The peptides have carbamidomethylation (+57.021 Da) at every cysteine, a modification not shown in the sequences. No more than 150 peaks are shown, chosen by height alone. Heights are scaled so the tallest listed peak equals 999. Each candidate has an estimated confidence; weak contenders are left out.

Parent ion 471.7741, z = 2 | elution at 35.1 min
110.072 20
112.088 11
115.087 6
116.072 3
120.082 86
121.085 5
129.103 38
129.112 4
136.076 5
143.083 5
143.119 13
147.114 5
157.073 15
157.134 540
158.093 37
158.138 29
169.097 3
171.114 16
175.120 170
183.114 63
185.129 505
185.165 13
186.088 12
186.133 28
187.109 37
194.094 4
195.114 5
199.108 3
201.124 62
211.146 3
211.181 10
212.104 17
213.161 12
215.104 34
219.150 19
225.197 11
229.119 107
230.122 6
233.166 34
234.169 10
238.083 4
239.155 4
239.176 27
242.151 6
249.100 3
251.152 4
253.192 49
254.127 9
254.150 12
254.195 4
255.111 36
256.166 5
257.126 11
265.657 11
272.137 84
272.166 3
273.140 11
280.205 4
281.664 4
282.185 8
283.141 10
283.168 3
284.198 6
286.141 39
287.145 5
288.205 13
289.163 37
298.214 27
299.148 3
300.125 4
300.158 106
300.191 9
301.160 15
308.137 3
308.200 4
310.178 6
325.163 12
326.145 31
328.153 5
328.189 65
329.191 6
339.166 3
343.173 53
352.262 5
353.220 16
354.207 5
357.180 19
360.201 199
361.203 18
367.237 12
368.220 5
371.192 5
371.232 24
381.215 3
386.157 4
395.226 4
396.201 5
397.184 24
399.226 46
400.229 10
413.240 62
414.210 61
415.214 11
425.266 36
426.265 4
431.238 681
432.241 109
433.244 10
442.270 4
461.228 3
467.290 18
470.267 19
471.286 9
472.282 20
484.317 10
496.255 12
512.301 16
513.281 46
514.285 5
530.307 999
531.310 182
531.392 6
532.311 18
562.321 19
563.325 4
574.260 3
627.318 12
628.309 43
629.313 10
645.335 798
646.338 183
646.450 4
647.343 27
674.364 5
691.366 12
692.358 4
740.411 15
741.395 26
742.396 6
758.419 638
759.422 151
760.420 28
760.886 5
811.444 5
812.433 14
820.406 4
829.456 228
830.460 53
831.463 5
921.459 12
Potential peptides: {"LALDVAANR": "99%"}
Chemical formula: C40H71N13O13; Precursor mass error: +4.5 ppm; Cleavages seen: 8 of 8; Protein match: Uncharacterized protein KIAA2013 (KIAA2013, Q8IYS2); Neutral mass: 941.534 Da; Order taken from the database: none
Assigned peaks: 175.120 y(1)+ +R, 289.163 y(2)+ +N, 360.201 y(3)+ +A, 431.238 y(4)+ +A, 530.307 y(5)+ +V, 265.657 y(5)++, 645.335 y(6)+ +D, 758.419 y(7)+ +L, 829.456 y(8)+ +A, 185.129 b(2)+ +LA, 298.214 b(3)+ +L, 413.240 b(4)+ +D, 158.093 y(1)-NH3+, 272.137 y(2)-NH3+, 343.173 y(3)-NH3+, 414.210 y(4)-NH3+, 513.281 y(5)-NH3+, 627.318 y(6)-H2O+, 628.309 y(6)-NH3+, 740.411 y(7)-H2O+, 741.395 y(7)-NH3+, 811.444 y(8)-H2O+, 812.433 y(8)-NH3+, 280.205 b(3)-H2O+, 157.134 a(2)+, 115.087 int(AA-CO), 143.083 int(AA), 143.119 int(VA-CO), 171.114 int(VA), 186.088 int(AN), 187.109 int(DV-CO), 201.124 int(LD-CO), 215.104 int(DV), 229.119 int(LD), 242.151 int(VAA), 257.126 int(AAN), 286.141 int(DVA), 300.158 int(ALD), 328.189 int(LDV), 357.180 int(DVAA), 399.226 int(ALDV), 112.088 imm. R-NH3, 129.112 imm. R, 158.138 a(2)+ M+1, 186.133 b(2)+ M+1, 230.122 int(LD) M+1, 273.140 y(2)-NH3+ M+1, 287.145 int(DVA) M+1, 301.160 int(ALD) M+1, 329.191 int(LDV) M+1, 361.203 y(3)+ M+1, 400.229 int(ALDV) M+1, 415.214 y(4)-NH3+ M+1, 432.241 y(4)+ M+1, 433.244 y(4)+ M+2, 514.285 y(5)-NH3+ M+1, 531.310 y(5)+ M+1, 532.311 y(5)+ M+2, 629.313 y(6)-NH3+ M+1, 646.338 y(6)+ M+1, 647.343 y(6)+ M+2, 742.396 y(7)-NH3+ M+1, 759.422 y(7)+ M+1, 760.420 y(7)+ M+2, 830.460 y(8)+ M+1, 831.463 y(8)+ M+2

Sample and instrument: Organism(s): Homo sapiens. Which fragmentation method? HCD.